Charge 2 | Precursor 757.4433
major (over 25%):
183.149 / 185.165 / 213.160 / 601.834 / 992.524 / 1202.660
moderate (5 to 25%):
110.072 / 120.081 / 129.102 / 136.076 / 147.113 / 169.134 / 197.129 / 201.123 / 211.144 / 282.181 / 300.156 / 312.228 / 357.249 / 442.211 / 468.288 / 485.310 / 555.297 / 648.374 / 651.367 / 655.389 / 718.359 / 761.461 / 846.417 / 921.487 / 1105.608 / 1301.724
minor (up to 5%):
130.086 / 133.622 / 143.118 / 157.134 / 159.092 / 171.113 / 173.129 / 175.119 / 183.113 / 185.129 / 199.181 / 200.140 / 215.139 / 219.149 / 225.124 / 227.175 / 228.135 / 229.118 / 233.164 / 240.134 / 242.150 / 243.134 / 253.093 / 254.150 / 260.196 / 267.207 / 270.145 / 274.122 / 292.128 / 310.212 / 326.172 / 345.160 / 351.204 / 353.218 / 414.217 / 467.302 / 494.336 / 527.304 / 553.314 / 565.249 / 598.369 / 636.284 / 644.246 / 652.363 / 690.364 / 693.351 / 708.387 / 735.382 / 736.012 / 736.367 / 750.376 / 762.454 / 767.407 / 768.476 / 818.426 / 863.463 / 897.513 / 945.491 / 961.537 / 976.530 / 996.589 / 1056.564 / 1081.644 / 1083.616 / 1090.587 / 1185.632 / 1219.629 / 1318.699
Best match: LVVPLAC[Carbamidomethyl]LYQPIK
Confidence: 0.99
Theoretical neutral mass: 1512.8738 Da
Mass error: -1.2 ppm
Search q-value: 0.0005
Measured neutral mass: 1512.872 Da
Peak assignments: y1 147.11, y2 260.20, y3 357.25, y4 485.31, y5 648.37, y6 761.46, y7 921.49, y8 992.52, y9 1105.61, y10 1202.66, y10++ 601.83, y11 1301.72, y11++ 651.37, b2 213.16, b3 312.23, y1-H2O 129.10, y1-NH3 130.09, y10-NH3 1185.63, a2 185.17, int. LA-CO 157.13, int. VP-CO 169.13, int. PL-CO 183.15, int. LA 185.13, int. VP 197.13, int. PL 211.14, int. C[Carbamidomethyl]L 274.12, int. PLA 282.18, int. YQ 292.13, int. VPL 310.21, int. LAC[Carbamidomethyl] 345.16, int. PLAC[Carbamidomethyl] 442.21, int. PLAC[Carbamidomethyl]L 555.30, int. PLAC[Carbamidomethyl]LY 718.36, imm Y 136.08

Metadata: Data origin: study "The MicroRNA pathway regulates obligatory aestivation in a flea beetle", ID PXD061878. This sample is of Psylliodes chrysocephalus origin. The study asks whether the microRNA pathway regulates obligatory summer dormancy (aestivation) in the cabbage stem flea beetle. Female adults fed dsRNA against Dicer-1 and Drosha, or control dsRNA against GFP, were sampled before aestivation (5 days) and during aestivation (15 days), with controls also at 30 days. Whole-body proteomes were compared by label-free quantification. Experimental condition: material: whole body, adult females (pool of 4). The protease here was trypsin. The instrument was Q Exactive, and the fragmentation method was HCD.